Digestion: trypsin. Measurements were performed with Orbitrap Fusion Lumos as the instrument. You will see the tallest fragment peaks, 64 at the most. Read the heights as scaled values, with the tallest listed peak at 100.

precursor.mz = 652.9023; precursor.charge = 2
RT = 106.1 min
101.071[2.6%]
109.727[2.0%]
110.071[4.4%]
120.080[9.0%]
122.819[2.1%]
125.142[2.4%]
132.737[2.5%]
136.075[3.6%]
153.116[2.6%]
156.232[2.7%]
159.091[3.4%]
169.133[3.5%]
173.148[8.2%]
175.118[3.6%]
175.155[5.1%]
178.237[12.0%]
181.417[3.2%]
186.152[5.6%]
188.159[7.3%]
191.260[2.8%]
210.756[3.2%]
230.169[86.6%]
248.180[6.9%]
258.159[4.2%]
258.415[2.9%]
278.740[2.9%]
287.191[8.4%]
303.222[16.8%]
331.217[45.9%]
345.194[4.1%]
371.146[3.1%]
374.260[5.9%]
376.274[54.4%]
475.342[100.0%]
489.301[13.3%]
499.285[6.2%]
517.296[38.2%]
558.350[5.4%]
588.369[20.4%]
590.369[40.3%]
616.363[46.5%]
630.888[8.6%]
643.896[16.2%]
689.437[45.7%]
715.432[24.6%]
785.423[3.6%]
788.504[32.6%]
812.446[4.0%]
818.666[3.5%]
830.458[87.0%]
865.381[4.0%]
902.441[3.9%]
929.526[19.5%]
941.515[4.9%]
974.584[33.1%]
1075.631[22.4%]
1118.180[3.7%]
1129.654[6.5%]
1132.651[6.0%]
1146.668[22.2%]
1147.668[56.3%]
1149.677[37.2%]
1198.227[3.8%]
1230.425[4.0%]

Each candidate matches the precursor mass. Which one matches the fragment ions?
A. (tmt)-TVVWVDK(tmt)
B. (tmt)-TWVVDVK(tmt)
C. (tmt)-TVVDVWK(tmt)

B, namely (tmt)-TWVVDVK(tmt).

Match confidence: 99%
Ions assigned:
m/z 376.274: y1
m/z 475.342: y2
m/z 590.369: y3
m/z 689.437: y4
m/z 788.504: y5
m/z 974.584: y6
m/z 331.217: b1
m/z 517.296: b2
m/z 616.363: b3
m/z 715.432: b4
m/z 830.458: b5
m/z 929.526: b6
m/z 499.285: b2-H2O
m/z 812.446: b5-H2O
m/z 303.222: a1
m/z 489.301: a2
m/z 588.369: a3
m/z 643.896: precursor-H2O++
m/z 159.091: imm. W
m/z 230.169: tag ion